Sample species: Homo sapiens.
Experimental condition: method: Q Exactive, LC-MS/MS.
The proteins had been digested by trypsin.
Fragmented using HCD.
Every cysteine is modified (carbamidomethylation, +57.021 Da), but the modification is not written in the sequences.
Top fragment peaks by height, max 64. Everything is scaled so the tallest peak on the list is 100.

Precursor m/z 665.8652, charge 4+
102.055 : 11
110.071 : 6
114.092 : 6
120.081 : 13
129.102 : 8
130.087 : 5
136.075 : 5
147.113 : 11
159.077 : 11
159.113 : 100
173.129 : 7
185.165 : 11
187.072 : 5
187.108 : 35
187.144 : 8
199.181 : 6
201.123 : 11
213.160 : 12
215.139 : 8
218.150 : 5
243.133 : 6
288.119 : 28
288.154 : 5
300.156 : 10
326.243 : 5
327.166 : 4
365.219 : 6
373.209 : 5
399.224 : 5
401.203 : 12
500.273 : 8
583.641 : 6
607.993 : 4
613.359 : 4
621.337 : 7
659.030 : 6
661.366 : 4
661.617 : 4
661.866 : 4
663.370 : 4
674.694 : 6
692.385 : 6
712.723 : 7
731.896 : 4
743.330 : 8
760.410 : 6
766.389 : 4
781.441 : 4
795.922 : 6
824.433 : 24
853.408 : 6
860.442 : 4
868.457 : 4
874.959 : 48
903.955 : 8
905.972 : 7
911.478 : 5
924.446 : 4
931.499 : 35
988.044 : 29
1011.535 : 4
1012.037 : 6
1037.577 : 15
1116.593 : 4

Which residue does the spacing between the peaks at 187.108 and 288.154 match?
Spacing 101.046 -> threonine (T), residue mass 101.048.

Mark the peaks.
y1 +K (147.11), y2 +A (218.15), y3 +F (365.22), y12++ (663.37), y13++ +H (731.90), y14++ +G (760.41), y15++ +A (795.92), y16++ +G (824.43), y17++ +T (874.96), y17+++ (583.64), y18++ +I (931.50), y18+++ (621.34), y19++ +L (988.04), y19+++ (659.03), y20++ +V (1037.58), b2 +SV (187.11), b3 +T (288.15), y1-H2O (129.10), y1-NH3 (130.09), y2-NH3 (201.12), b4-H2O (327.17), b8-H2O (781.44), a2 (159.11), prec-H2O++++ (661.37), int(TG) (159.08), int(IV-CO) (185.17), int(GE) (187.07), int(IT-CO) (187.14), int(IV) (213.16), int(IT) (215.14), int(EI) (243.13), int(TGE) (288.12), int(GEI) (300.16), int(IVL) (326.24), int(GEIV) (399.22), int(TGEI) (401.20), imm E (102.06), imm H (110.07), imm F (120.08), imm Y (136.08), prec-H2O++++ isotope (661.62), prec-H2O++++ 2nd isotope (661.87)

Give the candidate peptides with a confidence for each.
* SVTGEIVLITGAGHGIGRLTAYEFAK | 99%

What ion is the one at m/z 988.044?
The ion at m/z 988.044 is y19++, corresponding to the last 19 residues (LITGAGHGIGRLTAYEFAK), charge 2+.

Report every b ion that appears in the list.
b2 and b3.

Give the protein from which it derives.
Estradiol 17-beta-dehydrogenase 11 (HSD17B11, Q8NBQ5), residues 33 to 58.

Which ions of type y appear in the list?
y1, y2, y3, y12, y13, y14, y15, y16, y17, y18, y19 and y20.